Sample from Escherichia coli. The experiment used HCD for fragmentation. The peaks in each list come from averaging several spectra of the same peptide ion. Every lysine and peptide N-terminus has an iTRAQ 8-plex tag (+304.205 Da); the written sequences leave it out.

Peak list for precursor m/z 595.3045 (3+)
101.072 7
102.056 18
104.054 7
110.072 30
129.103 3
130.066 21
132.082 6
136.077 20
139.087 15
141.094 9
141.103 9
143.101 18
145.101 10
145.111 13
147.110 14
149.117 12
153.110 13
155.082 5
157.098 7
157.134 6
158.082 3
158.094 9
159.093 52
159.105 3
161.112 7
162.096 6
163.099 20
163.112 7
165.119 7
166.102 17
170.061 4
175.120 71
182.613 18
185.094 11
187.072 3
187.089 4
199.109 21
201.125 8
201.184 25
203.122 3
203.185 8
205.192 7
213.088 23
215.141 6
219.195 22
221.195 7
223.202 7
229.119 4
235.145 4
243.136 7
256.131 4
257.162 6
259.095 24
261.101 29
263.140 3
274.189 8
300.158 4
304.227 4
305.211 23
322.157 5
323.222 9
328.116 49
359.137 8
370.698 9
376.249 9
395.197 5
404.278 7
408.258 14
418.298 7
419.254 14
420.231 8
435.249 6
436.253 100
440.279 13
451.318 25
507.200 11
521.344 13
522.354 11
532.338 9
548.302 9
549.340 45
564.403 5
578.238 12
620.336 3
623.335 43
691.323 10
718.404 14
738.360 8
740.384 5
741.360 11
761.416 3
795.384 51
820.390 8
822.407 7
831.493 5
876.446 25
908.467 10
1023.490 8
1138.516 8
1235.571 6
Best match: MLPDDIGDWYVR
Probability: 99%
Modifications: only the fixed ones | Explained intensity: 43% | Cleavages seen: 10 of 11 | From protein: Multidrug efflux pump subunit AcrB (acrB, P31224) | Position in protein: 781-792 | Residues the ladder does not order: W9-Y10
Matched peaks:
104.054 imm M
136.077 imm Y
158.094 y1-NH3+
159.093 imm W
175.120 y1+
257.162 y2-NH3+
274.189 y2+
305.211 cleaved tag
328.116 int. PDD
359.137 int. GDW
408.258 a1+
420.231 y3-NH3+
436.253 b1+
521.344 a2+
549.340 b2+
623.335 y4+
738.360 y5+
761.416 b4+
795.384 y6+
876.446 b5+
908.467 y7+
1023.490 y8+
1138.516 y9+
1235.571 y10+